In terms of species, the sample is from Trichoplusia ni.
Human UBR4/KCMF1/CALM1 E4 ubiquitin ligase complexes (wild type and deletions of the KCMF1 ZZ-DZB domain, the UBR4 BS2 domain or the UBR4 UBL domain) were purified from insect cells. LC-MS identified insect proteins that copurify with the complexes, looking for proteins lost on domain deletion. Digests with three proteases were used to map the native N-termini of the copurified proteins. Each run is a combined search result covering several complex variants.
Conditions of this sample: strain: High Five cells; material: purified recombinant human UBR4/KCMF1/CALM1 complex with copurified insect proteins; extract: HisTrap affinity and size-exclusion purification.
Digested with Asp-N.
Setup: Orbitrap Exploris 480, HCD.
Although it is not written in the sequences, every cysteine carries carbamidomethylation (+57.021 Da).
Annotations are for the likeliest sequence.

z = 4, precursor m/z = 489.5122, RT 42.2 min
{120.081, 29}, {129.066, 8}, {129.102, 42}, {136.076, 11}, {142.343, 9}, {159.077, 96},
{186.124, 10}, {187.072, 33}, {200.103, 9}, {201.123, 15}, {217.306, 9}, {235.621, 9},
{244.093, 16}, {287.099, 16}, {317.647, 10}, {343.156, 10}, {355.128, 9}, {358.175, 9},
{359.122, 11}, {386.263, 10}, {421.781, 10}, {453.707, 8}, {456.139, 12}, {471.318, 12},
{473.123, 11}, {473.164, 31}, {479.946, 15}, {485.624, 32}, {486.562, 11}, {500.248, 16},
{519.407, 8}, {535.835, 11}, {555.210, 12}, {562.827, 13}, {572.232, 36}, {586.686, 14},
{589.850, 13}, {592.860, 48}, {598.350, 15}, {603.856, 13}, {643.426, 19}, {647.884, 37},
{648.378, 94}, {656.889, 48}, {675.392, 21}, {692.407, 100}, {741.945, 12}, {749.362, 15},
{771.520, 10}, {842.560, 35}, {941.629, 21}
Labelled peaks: 129.066 is internal-AG, 159.077 is a2, 187.072 is b2, 200.103 is internal-AQ, 244.093 is b3, 287.099 is internal-GDN, 359.122 is b4, 386.263 is y7(2+), 421.781 is y8(2+), 456.139 is b5-NH3, 471.318 is y9(2+), 473.164 is b5, 535.835 is y10(2+), 555.210 is b6-NH3, 572.232 is b6, 592.860 is y11(2+), 643.426 is y6, 647.884 is y12-H2O(2+), 648.378 is y12-NH3(2+), 656.889 is y12(2+), 692.407 is y13(2+), 741.945 is y14(2+), 771.520 is y7, 842.560 is y8, 941.629 is y9
Candidate peptides:
1. DAGDNVAQNEVAKKRVAVA	99%
Precursor error: -1.8 ppm
Share of listed intensity explained: 66%
Source protein: Vesicle-associated membrane protein/synaptobrevin-binding protein isoform X1 (LOC113494037, A0A7E5VI16)
Protein positions: 135-153
Organism: Trichoplusia ni
Order not fixed by the main ion series: D1-A2, K14-A19